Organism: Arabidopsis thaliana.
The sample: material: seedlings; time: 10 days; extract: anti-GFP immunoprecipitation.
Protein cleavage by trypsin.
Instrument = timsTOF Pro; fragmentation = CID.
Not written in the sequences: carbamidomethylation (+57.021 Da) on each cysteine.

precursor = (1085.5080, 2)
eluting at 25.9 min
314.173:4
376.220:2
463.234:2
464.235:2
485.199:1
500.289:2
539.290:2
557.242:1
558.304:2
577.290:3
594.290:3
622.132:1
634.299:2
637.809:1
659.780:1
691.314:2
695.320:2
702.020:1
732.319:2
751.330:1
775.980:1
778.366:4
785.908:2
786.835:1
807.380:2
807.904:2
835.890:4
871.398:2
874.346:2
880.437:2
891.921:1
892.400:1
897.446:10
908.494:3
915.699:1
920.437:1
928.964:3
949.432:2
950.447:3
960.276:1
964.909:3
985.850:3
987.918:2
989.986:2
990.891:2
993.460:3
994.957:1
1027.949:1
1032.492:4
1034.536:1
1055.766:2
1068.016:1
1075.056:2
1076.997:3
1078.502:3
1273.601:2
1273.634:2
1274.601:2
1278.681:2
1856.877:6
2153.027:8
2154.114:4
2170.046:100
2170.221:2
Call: AIEVSGPDGAPVQGNSGGGGSSGGR [fairly high]
Modified residues: none; Molecular formula: C86H140N30O36; Calculated mass: 2169.0047 Da; Precursor error: -1.5 ppm; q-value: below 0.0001; Observed mass: 2169.001 Da; Order taken from the database: A1-I2, V4-S5, P7-A10, P11-Q13, S21-R25
What each peak is: 463.234: y5, 634.299: y8, 691.314: y9, 778.366: y10, 892.400: y11, 949.432: y12, 1273.601: y15, 807.380: y19++, 835.890: y20++, 1856.877: y22, 993.460: y23++, 314.173: b3, 897.446: b10, 920.437: y22-NH3++, 539.290: b6-H2O, 2170.046: parent, 1274.601: y15 M+1